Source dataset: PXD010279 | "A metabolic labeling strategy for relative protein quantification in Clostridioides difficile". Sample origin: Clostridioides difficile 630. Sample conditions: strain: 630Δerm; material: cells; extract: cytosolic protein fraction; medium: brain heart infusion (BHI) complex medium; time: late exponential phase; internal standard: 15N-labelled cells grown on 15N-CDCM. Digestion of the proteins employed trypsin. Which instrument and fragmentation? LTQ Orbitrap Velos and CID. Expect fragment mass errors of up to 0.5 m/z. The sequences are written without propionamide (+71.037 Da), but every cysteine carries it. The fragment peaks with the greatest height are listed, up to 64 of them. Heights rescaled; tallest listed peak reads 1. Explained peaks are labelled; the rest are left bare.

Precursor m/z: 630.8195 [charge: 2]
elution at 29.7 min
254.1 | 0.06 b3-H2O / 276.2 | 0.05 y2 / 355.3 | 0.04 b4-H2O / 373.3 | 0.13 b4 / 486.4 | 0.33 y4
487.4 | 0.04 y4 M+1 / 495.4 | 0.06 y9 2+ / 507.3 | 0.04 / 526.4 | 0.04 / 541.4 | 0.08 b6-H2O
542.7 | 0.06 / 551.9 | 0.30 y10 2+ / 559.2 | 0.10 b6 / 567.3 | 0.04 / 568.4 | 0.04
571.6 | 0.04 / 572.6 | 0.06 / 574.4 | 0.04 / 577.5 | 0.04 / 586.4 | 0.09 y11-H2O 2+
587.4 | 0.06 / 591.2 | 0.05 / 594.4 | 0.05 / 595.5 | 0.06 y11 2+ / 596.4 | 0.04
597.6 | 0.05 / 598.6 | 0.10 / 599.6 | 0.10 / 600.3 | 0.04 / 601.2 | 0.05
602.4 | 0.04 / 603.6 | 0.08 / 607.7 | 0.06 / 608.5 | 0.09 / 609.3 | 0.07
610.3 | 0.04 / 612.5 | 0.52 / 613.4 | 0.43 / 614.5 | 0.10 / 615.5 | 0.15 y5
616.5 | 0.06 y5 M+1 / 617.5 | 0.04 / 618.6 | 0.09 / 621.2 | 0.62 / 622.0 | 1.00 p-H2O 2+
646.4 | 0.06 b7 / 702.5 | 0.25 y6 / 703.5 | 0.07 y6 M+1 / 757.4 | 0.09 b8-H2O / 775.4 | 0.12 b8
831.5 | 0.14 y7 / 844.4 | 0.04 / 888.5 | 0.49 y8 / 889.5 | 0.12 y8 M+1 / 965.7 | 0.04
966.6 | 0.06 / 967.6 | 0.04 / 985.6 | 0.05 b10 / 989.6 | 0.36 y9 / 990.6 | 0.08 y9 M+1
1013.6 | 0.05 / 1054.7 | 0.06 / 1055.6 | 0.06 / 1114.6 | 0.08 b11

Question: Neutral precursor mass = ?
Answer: 1259.624 Da, calculated as (m/z − 1.00728) × 2.

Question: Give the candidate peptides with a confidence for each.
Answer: ASLTGESEPIEK
Confidence: confident, 99%
Other candidates: none

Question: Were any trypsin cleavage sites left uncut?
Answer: No, none.

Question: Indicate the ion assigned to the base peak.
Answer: The signal at m/z 622.0 is annotated p-H2O 2+: the whole peptide after loss of water.